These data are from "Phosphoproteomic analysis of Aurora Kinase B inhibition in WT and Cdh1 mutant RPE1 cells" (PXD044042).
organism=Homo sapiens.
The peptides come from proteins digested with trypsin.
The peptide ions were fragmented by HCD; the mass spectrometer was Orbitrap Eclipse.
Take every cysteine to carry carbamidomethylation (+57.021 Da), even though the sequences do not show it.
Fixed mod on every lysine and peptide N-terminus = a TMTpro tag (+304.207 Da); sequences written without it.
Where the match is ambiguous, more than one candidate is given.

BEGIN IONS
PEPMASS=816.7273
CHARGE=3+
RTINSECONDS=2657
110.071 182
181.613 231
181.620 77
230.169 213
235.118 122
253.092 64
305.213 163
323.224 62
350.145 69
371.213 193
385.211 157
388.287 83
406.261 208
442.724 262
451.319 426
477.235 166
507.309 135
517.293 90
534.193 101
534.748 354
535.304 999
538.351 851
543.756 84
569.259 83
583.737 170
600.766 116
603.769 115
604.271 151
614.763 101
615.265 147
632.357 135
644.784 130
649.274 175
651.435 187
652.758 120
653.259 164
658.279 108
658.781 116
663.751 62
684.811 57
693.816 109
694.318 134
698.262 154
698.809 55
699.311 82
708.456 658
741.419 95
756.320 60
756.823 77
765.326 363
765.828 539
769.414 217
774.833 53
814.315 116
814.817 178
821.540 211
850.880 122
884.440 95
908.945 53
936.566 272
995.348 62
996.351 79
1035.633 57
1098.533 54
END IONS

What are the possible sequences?
1. TEPHDS(ph)DCSVDLGISK (very high)

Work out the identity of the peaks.
451.319: y1, 538.351: y2, 651.435: y3, 708.456: y4, 821.540: y5, 936.566: y6, 1035.633: y7, 406.261: b1, 535.304: b2, 632.357: b3, 769.414: b4, 385.211: b4 2+, 884.440: b5, 442.724: b5 2+, 583.737: b7 2+, 663.751: b8 2+, 814.315: b11 2+, 517.293: b2-H2O, 477.235: b6-H3PO4 2+, 534.748: b7-H3PO4 2+, 614.763: b8-H3PO4 2+, 658.279: b9-H3PO4 2+, 698.262: b9-H2O 2+, 765.326: b11-H3PO4 2+, 507.309: a2, 741.419: a4, 235.118: PH internal, 253.092: HD internal, 350.145: PHD internal, 110.071: imm. H, 305.213: cleaved tag, 615.265: b8-H3PO4 2+ isotope, 658.781: b9-H3PO4 2+ isotope, 765.828: b11-H3PO4 2+ isotope, 814.817: b11 2+ isotope

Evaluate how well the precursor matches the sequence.
Expected m/z 816.7252; deviation +2.6 ppm.

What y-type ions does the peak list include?
y1, y2, y3, y4, y5, y6 and y7.

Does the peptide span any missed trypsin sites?
No site was missed.

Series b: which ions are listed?
b1, b2, b3, b4, b5, b7, b8 and b11.